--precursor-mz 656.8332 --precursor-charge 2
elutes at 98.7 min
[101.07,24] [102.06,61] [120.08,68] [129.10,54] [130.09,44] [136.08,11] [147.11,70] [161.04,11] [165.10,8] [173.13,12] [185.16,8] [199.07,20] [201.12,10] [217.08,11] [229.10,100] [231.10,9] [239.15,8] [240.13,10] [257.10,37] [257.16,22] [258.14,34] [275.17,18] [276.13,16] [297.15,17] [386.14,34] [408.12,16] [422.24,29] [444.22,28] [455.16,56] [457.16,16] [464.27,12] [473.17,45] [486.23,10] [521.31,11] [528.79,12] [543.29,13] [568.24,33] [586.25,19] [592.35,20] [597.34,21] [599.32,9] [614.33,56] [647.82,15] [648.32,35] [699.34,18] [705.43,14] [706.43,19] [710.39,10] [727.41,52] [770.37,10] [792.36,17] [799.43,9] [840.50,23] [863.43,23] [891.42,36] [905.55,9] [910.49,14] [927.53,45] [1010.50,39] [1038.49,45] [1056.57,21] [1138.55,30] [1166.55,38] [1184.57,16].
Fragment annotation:
- y1, 147.11
- y2, 275.17
- y3, 422.24
- y5, 699.34
- y6, 770.37
- b5, 543.29
- b6, 614.33
- b8, 891.42
- b9, 1038.49
- b10, 1166.55
- y1-H2O, 129.10
- y1-NH3, 130.09
- y2-H2O, 257.16
- y2-NH3, 258.14
- a8, 863.43
- a9, 1010.50
- a10, 1138.55
- p-H2O 2+, 647.82
- p-NH3 2+, 648.32
- int NNSK, 444.22
- Imm-Q, 101.07
- Imm-F, 120.08
- Imm-Y, 136.08
Leading candidate: VNNSKANYFQK
Assignment confidence: 90%
PTMs: none
Error: -4.0 ppm
Explained intensity: 46%
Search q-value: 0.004
Source protein: Tectonic-3 (Tctn3, Q8R2Q6)
Residues: 152-162
Protein's organism: Mus musculus
Measured neutral mass: 1311.652 Da
Order not shown by the fragments: V1-K5, N7-Y8

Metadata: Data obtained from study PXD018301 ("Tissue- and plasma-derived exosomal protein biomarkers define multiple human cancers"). Species in the dataset: Homo sapiens and Mus musculus. The proteins were cleaved with trypsin. How were the ions fragmented? By HCD.